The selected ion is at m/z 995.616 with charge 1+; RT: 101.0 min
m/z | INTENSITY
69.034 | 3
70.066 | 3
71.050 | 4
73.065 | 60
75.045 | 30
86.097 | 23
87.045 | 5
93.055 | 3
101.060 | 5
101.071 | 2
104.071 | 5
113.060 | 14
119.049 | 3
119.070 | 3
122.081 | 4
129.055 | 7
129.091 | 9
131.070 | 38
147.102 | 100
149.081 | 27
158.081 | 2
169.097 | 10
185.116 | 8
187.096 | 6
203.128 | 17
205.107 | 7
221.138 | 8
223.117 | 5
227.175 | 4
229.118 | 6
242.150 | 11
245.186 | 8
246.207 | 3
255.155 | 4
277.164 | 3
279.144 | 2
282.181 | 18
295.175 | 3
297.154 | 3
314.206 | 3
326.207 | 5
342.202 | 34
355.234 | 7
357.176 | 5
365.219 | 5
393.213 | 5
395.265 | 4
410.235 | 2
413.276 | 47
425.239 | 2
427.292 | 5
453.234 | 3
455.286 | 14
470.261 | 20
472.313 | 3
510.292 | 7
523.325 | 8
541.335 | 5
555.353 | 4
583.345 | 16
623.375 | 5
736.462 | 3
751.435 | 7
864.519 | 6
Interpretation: IDILQPAII
Conf.: 0.99
Not ruled out: n/a
Mods: none
Calculated mass: 994.6063 Da
Backbone bonds with an ion: 6 of 8
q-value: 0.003
From protein: Fanconi anemia group D2 protein (FANCD2, Q9BXW9)
Taxon: Homo sapiens
Marked peaks:
ion	m/z
Imm-P	70.066
Imm-L/I	86.097
Imm-Q	101.071
y2-H2O	227.175
b2	229.118
y2	245.186
int PAI	282.181
int QPA	297.154
a3	314.206
b3	342.202
int ILQ	355.234
y4-H2O	395.265
y4	413.276
a4	427.292
b4	455.286
int DILQ	470.261
y5	541.335
a5	555.353
b5	583.345
b7	751.435
b8	864.519

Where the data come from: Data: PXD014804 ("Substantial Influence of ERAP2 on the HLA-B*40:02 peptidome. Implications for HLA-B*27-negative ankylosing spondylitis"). Source organism: Homo sapiens. Sample conditions: strain: HMy2.C1R transfected with HLA-B*40:02; material: B lymphoblastoid cells; extract: HLA class I-bound peptides (W6/32 immunoaffinity, acid elution). These are peptides measured without any protease digest. Instrument and fragmentation method: Q Exactive, HCD.